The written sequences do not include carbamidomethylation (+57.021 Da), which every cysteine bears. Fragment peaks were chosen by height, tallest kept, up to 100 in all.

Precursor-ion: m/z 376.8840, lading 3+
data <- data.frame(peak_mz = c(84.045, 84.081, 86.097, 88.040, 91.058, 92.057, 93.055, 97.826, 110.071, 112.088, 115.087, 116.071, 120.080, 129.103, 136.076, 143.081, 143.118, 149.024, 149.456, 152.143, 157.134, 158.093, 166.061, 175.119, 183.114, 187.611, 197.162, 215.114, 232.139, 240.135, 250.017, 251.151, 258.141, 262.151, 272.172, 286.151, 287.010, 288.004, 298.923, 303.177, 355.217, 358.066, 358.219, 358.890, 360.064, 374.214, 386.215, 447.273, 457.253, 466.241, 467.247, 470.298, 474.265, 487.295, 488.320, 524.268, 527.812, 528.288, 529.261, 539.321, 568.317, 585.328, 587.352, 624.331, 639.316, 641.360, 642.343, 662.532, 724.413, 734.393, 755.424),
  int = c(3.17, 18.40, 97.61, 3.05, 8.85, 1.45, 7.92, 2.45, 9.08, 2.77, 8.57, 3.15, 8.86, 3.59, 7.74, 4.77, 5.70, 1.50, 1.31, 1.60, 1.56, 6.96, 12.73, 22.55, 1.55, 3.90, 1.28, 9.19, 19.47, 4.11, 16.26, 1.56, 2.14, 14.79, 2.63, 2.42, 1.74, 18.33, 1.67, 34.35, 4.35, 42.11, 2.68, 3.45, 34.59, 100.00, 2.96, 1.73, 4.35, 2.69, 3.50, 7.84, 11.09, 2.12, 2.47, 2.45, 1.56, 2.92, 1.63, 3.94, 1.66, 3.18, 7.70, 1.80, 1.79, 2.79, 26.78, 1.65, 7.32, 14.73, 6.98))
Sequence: KEVLDGIAAGR 99%
Modifications: none | Molecular formula: C48H85N15O16 | Monoisotopic mass: 1127.6299 Da | Explained intensity: 56% | Bonds covered: 8 of 10 | Stretches of unproven order: K1-E2, V3-L4
Peak annotations: 175.119 y1, 232.139 y2, 303.177 y3, 374.214 y4, 187.611 y4^2+, 487.295 y5, 258.141 b2, 470.298 b4, 585.328 b5, 642.343 b6, 755.424 b7, 158.093 y1-17, 215.114 y2-17, 286.151 y3-17, 240.135 b2-18, 624.331 b6-18, 115.087 internal AA-28, 143.081 internal AA, 84.045 E-18 immonium, 84.081 K-17 immonium, 86.097 L/I immonium, 88.040 D immonium, 112.088 R-17 immonium

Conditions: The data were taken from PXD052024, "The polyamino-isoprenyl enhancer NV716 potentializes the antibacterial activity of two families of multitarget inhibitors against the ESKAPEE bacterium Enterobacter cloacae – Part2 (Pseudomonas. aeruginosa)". In terms of species, the sample is from Pseudomonas aeruginosa BWHPSA046. Conditions of this sample: strain: PAO1; material: total cell lysate; extract: streptavidin enrichment of desthiobiotin-clicked proteins. Digest: trypsin. Spectra from Q Exactive Plus. The peak lists were processed by MaxQuant, which moves fragments of known charge to their 1+ m/z.